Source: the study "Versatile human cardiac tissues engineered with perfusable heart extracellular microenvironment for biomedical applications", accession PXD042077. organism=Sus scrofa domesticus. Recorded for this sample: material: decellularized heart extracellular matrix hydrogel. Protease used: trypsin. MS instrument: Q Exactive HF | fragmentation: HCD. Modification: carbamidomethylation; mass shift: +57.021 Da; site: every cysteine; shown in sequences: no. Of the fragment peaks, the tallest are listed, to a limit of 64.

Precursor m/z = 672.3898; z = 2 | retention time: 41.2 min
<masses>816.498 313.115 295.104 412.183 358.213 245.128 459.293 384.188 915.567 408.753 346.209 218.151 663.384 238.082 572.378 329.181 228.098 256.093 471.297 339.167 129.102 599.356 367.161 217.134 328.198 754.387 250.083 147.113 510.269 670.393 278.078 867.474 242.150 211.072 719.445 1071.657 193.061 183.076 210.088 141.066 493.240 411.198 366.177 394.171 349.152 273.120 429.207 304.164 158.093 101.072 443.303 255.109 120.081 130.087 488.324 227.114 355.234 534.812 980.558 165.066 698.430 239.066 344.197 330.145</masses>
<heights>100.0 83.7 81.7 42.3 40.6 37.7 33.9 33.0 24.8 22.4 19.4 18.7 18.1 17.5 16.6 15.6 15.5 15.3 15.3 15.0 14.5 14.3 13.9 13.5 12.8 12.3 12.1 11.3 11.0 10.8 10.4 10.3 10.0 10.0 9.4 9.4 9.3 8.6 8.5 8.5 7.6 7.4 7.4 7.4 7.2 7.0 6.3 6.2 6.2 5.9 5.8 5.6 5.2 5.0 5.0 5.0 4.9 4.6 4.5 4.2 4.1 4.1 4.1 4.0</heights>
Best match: no reliable match
Measured neutral mass: 1342.765 Da